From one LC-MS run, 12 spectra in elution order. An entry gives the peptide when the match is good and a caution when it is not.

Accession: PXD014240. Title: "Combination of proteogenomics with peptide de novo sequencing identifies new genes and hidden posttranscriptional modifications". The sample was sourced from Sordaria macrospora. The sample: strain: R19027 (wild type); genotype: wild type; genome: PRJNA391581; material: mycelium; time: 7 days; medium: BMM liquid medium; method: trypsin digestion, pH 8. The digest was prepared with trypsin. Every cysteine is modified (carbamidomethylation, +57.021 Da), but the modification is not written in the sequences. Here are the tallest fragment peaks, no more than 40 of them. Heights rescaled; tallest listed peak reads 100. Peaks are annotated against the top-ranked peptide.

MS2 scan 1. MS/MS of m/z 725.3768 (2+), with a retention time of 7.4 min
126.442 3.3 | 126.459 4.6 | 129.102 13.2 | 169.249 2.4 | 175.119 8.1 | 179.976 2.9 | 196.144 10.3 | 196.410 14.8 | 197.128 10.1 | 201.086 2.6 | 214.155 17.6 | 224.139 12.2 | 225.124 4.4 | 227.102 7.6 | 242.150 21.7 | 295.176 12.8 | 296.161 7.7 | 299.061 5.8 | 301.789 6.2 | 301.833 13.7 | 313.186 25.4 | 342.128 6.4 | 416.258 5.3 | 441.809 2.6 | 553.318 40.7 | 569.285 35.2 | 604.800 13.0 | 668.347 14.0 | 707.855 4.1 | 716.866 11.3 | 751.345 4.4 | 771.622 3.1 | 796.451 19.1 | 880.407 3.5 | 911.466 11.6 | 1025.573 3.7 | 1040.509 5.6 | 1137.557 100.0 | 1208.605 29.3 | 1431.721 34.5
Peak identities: 175.119 y1 +R, 416.258 y3 +QL, 553.318 y4 +H, 668.347 y5 +D, 796.451 y6 +K, 911.466 y7 +D, 1040.509 y8 +E, 1137.557 y9 +P, 569.285 y9 2+, 1208.605 y10 +A, 604.800 y10 2+, 242.150 b2 +QL, 313.186 b3 +A, 224.139 b2-H2O, 225.124 b2-NH3, 295.176 b3-H2O, 296.161 b3-NH3, 880.407 b8-NH3, 214.155 a2, 716.866 parent-NH3 2+, 227.102 int(PE), 342.128 int(PED)
Sequence: QLAPEDKDHQLR
Assignment confidence: 99%
Runners-up: nothing close
Error: +1.3 ppm
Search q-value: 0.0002
Measured neutral mass: 1448.739 Da
Residues the ladder does not order: Q1-L2, Q10-L11

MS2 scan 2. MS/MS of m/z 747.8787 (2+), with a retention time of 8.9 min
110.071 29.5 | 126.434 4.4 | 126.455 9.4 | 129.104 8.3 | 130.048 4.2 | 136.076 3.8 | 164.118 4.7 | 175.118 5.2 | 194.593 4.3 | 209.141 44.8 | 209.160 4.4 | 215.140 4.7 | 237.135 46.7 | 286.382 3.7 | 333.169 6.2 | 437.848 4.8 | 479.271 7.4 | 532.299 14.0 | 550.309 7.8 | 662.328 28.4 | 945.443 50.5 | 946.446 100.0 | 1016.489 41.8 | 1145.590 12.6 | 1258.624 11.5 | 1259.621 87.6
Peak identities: 175.118 y1 +R, 662.328 y6, 945.443 y9 +PAN(deam), 1016.489 y10 +A, 1258.624 y12 +NK, 237.135 b2 +HV, 479.271 b4 +NK, 550.309 b5 +A, 333.169 b3-H2O, 532.299 b5-H2O, 209.141 a2, 110.071 H immonium
Sequence: HVNKAPAN(deam)GGELMR
Assignment confidence: 85%
Runners-up: nothing close
Error: +1.3 ppm
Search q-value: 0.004
Measured neutral mass: 1493.743 Da
Residues the ladder does not order: H1-V2, N3-K4, P6-N8, G9-M13

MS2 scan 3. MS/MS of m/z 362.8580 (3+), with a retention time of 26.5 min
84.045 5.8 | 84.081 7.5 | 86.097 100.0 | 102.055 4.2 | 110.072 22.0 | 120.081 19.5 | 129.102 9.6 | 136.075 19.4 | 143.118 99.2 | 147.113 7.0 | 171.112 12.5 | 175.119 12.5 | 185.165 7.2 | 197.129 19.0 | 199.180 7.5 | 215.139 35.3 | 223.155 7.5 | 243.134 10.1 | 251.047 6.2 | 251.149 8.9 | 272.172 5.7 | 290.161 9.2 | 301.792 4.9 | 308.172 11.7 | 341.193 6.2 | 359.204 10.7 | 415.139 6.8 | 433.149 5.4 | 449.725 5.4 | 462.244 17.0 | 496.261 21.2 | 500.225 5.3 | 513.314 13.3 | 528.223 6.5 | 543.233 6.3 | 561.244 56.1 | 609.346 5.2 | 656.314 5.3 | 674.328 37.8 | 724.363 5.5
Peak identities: 147.113 y1 +K, 341.193 y3 +GH, 561.244 y5 +GM(diox), 674.328 y6 +L, 171.112 b2 +GI, 129.102 y1-H2O, 449.725 y8-H2O 2+, 143.118 a2, 215.139 int(IE-CO), 243.134 int(IE), 415.139 int(GM(diox)GH), 84.045 E-H2O immonium, 84.081 K-NH3 immonium, 86.097 L/I immonium, 102.055 E immonium, 110.072 H immonium
Sequence: GIELLGM(diox)GHK
Assignment confidence: 85%
Runners-up: nothing close
Error: -1.6 ppm
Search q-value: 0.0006
Measured neutral mass: 1085.552 Da
Residues the ladder does not order: G1-I2, E3-L4, G6-M7, G8-H9

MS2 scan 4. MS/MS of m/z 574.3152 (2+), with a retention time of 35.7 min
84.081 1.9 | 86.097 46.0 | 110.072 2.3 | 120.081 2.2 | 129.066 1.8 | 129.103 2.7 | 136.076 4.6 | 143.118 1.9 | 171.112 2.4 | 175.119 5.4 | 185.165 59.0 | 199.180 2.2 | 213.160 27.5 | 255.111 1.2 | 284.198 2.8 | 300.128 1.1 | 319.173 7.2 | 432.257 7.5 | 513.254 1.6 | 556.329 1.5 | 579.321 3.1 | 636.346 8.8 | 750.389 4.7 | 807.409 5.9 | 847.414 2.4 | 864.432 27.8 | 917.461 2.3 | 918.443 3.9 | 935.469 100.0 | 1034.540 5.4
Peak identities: 175.119 y1 +R, 319.173 y3 +GS, 432.257 y4 +L, 579.321 y5 +F, 636.346 y6 +G, 750.389 y7 +N, 807.409 y8 +G, 864.432 y9 +G, 935.469 y10 +A, 1034.540 y11 +V, 213.160 b2 +IV, 284.198 b3 +A, 847.414 y9-NH3, 917.461 y10-H2O, 918.443 y10-NH3, 185.165 a2, 129.066 int(AG), 143.118 int(VA-CO), 171.112 int(VA), 300.128 int(AGGN), 86.097 L/I immonium, 120.081 F immonium
Sequence: IVAGGNGFLGSR
Assignment confidence: 99%
Runners-up: nothing close
Error: +1.1 ppm
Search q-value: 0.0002
Measured neutral mass: 1146.616 Da
Residues the ladder does not order: G10-S11

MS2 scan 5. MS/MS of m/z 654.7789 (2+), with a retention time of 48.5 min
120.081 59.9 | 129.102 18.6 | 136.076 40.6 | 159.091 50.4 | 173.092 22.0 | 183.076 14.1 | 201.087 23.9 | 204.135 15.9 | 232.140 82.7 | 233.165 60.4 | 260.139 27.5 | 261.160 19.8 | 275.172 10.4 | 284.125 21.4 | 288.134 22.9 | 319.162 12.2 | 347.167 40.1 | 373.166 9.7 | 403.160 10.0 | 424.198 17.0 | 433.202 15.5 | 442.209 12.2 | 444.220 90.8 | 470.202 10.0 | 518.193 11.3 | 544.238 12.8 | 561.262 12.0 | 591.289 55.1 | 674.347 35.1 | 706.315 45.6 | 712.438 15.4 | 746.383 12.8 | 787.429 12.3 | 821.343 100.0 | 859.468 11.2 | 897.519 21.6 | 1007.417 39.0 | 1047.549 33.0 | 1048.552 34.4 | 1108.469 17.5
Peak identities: 232.140 y2 +GR, 347.167 y3 +N(deam), 444.220 y4 +P, 591.289 y5 +F, 706.315 y6 +D, 821.343 y7 +D, 1007.417 y8 +W, 1108.469 y9 +T, 201.087 b2 +EA, 183.076 b2-H2O, 284.125 b3-H2O, 470.202 b4-H2O, 173.092 a2, 260.139 int(TW-CO), 288.134 int(TW), 403.160 int(TWD), 120.081 F immonium, 159.091 W immonium
Sequence: EATWDDFPN(deam)GR
Assignment confidence: 99%
Runners-up: nothing close
Error: +1.1 ppm
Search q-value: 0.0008
Measured neutral mass: 1307.543 Da
Residues the ladder does not order: E1-A2, G10-R11

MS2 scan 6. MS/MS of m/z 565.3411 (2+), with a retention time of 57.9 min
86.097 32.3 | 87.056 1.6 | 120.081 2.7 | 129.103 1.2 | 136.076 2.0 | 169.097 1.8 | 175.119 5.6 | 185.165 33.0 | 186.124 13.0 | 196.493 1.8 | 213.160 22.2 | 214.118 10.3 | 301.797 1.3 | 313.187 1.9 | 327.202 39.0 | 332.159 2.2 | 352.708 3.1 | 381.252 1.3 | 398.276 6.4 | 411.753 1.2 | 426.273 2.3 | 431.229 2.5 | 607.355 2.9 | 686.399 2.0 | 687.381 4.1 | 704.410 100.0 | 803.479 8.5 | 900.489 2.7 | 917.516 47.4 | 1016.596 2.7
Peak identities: 175.119 y1 +R, 607.355 y5, 704.410 y6 +P, 352.708 y6 2+, 803.479 y7 +V, 917.516 y8 +N, 1016.596 y9 +V, 213.160 b2 +IV, 327.202 b3 +N, 426.273 b4 +V, 686.399 y6-H2O, 687.381 y6-NH3, 900.489 y8-NH3, 185.165 a2, 398.276 a4, 186.124 int(VN-CO), 214.118 int(VN), 313.187 int(VNV), 332.159 int(PSF), 431.229 int(VPSF), 86.097 L/I immonium, 87.056 N immonium, 120.081 F immonium
Sequence: IVNVPSFVVR
Assignment confidence: 99%
Runners-up: nothing close
Error: +1.9 ppm
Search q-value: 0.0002
Measured neutral mass: 1128.668 Da
Residues the ladder does not order: S6-V9

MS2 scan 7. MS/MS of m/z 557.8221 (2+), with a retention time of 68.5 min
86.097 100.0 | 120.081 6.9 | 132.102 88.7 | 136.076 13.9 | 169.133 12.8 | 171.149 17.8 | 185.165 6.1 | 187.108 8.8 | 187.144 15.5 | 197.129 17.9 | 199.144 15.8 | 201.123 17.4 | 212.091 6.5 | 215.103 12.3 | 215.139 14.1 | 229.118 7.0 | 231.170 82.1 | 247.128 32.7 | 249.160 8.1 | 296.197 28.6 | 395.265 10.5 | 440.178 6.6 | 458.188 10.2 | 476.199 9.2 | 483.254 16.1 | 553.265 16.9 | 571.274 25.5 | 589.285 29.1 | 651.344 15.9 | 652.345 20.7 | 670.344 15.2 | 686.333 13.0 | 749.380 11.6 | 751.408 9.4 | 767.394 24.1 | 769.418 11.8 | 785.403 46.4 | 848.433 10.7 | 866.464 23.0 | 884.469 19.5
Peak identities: 132.102 y1 +L, 231.170 y2 +V, 215.139 b2 +LT, 589.285 b6, 686.333 b7 +P, 785.403 b8 +V, 884.469 b9 +V, 197.129 b2-H2O, 571.274 b6-H2O, 767.394 b8-H2O, 866.464 b9-H2O, 187.144 a2, 171.149 int(VV-CO), 199.144 int(VV), 296.197 int(PVV), 395.265 int(PVVV), 86.097 L/I immonium
Sequence: LTGSTEPVVVL
Assignment confidence: 99%
Runners-up: nothing close
Error: +1.4 ppm
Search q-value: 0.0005
Measured neutral mass: 1113.630 Da
Residues the ladder does not order: L1-T2, G3-E6

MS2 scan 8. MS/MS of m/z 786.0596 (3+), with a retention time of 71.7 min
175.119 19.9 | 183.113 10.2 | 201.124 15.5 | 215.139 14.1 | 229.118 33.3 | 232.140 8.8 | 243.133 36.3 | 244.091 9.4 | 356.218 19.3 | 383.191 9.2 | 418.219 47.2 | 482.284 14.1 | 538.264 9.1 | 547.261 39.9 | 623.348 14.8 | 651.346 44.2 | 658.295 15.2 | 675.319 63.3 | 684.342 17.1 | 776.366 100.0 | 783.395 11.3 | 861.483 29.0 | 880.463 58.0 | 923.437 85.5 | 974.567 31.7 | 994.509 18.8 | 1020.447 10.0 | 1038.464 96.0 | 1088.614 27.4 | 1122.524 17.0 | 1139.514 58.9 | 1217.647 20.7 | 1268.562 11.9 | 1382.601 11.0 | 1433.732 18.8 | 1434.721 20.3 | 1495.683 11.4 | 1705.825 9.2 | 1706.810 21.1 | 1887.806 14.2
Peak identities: 175.119 y1 +R, 418.219 y3 +GW, 547.261 y4 +E, 675.319 y5 +Q, 776.366 y6 +T, 923.437 y7 +F, 1038.464 y8 +D, 1139.514 y9 +T, 1268.562 y10 +E, 1382.601 y11 +N, 1495.683 y12 +L, 1705.825 y14 +PL, 229.118 b2 +LD, 651.346 b6, 861.483 b8 +PL, 974.567 b9 +L, 1088.614 b10 +N, 1217.647 b11 +E, 1433.732 b13 +TD, 658.295 y5-NH3, 1020.447 y8-H2O, 383.191 b4-H2O, 201.124 a2, 623.348 a6, 215.139 int(TL), 244.091 int(NE)
Sequence: LDATLHPLLNETDFTQEGWR
Assignment confidence: 99%
Runners-up: nothing close
Error: +3.2 ppm
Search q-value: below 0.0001
Measured neutral mass: 2355.157 Da
Residues the ladder does not order: L1-D2, A3-H6, P7-L8, G18-W19

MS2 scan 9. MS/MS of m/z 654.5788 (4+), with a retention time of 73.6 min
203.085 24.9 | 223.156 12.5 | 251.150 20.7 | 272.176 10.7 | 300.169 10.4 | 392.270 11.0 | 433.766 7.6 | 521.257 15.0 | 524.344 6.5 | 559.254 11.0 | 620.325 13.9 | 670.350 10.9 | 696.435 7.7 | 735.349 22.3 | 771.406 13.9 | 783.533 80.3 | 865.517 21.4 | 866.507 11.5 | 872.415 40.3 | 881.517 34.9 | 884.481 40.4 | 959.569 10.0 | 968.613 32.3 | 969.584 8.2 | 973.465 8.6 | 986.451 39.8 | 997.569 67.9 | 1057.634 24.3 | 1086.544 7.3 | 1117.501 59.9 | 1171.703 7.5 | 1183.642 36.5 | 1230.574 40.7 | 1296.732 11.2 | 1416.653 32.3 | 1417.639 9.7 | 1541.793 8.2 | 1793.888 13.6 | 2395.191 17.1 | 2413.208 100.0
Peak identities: 521.257 y5, 620.325 y6 +V, 735.349 y7 +D, 986.451 y9 +NH, 1117.501 y10 +M, 559.254 y10 2+, 1230.574 y11 +I, 1416.653 y12 +W, 2413.208 y21, 203.085 b2 +AM, 872.415 b8, 973.465 b9 +T, 1086.544 b10 +I, 2395.191 y21-H2O, 272.176 int(IW-CO), 300.169 int(IW)
Sequence: AMSLTRPDTIIWIMNHDVTGSEK
Assignment confidence: 99%
Runners-up: nothing close
Error: -0.9 ppm
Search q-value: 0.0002
Measured neutral mass: 2614.286 Da
Residues the ladder does not order: A1-M2, S3-D8, N15-H16, T19-K23

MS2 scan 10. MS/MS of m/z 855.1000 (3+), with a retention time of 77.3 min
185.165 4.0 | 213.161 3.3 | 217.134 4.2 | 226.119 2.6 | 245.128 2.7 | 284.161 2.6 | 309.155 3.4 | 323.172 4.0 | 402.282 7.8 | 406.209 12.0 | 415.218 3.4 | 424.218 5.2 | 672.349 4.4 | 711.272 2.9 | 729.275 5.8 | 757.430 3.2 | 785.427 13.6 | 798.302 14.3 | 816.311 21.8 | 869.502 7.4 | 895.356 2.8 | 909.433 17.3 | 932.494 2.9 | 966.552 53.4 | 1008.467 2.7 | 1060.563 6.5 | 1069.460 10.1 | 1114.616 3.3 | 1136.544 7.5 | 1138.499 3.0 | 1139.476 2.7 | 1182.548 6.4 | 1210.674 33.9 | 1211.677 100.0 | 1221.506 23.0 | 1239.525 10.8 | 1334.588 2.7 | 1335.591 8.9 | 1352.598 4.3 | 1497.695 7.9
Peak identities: 869.502 y7, 966.552 y8 +P, 1210.674 y10 +PF, 729.275 b7, 816.311 b8 +S, 1239.525 b12, 1352.598 b13 +I, 711.272 b7-H2O, 798.302 b8-H2O, 895.356 b9-H2O, 1221.506 b12-H2O, 1334.588 b13-H2O, 1335.591 b13-NH3, 217.134 int(PF-CO), 226.119 int(PQ), 245.128 int(PF), 323.172 int(PPQ), 424.218 int(PPQT), 1211.677 y10 M+1
Sequence: DSSHSSQSPPQTIPFPPLSFLHR picked at isotope +1
Assignment confidence: 90%
Runners-up: nothing close
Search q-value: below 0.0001
Measured neutral mass: 2562.278 Da (M+1 peak)
Residues the ladder does not order: D1-Q7, P9-T12, P14-F15, P17-R23

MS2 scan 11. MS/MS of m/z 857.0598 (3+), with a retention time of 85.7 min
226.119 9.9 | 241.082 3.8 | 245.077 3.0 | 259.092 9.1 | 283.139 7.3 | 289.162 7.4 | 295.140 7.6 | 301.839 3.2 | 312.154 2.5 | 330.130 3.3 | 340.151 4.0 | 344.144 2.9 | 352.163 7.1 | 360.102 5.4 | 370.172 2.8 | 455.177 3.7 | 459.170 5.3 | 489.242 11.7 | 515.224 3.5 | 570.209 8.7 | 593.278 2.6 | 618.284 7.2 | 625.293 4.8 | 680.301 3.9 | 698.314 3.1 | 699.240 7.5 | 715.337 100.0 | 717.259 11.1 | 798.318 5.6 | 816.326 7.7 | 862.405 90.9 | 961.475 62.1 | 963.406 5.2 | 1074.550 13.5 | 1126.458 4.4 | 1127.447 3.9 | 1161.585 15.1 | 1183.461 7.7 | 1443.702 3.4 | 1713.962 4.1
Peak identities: 289.162 y2 +NR, 489.242 y4 +AE, 618.284 y5 +E, 715.337 y6 +P, 862.405 y7 +F, 961.475 y8 +V, 1074.550 y9 +L, 1161.585 y10 +S, 259.092 b2 +EE, 717.259 b6, 816.326 b7 +V, 1126.458 b9 +FY, 698.314 y6-NH3, 241.082 b2-H2O, 340.151 b3-H2O, 455.177 b4-H2O, 570.209 b5-H2O, 699.240 b6-H2O, 798.318 b7-H2O, 226.119 int(PQ), 245.077 int(DE), 283.139 int(GPQ), 330.130 int(VDD), 344.144 int(EVD), 360.102 int(DDE), 370.172 int(GPQS), 459.170 int(EVDD)
Sequence: EEVDDEVFYGPQSLVFPEAENR
Assignment confidence: 99%
Runners-up: nothing close
Error: -3.1 ppm
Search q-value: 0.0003
Measured neutral mass: 2568.158 Da
Residues the ladder does not order: V3-E6, F8-Y9, G10-Q12, A19-E20, N21-R22

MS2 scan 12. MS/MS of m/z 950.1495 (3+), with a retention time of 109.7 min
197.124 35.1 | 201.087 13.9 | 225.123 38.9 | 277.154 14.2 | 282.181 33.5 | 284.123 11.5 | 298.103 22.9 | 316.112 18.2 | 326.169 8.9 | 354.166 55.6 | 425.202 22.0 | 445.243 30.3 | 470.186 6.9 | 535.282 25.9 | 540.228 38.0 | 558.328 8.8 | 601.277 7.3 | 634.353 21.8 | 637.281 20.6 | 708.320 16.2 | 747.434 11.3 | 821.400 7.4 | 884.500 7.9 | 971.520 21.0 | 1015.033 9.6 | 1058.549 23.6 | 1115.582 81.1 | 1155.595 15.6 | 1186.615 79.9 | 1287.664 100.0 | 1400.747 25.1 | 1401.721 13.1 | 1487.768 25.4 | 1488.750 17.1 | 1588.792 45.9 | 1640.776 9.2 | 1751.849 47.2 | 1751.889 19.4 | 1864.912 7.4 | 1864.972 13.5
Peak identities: 535.282 y5, 634.353 y6 +V, 747.434 y7 +I, 884.500 y8 +H, 971.520 y9 +S, 1058.549 y10 +S, 1115.582 y11 +G, 1186.615 y12 +A, 1287.664 y13 +T, 1400.747 y14 +L, 1487.768 y15 +S, 1751.889 y17 +YT, 1864.972 y18 +I, 225.123 b2 +(pyro)-EL, 354.166 b3 +E, 425.202 b4 +A, 540.228 b5 +D, 637.281 b6 +P, 708.320 b7 +A, 821.400 b8 +L, 326.169 a3, 201.087 int(EA), 277.154 int(LY), 282.181 int(PAL), 284.123 int(ADP), 298.103 int(EAD-H2O), 316.112 int(EAD), 445.243 int(PALY), 558.328 int(PALYI)
Sequence: (pyro)-ELEADPALYIYTSLTAGSSHIVTATSR
Assignment confidence: 75%
Runners-up: nothing close
Measured neutral mass: 2847.427 Da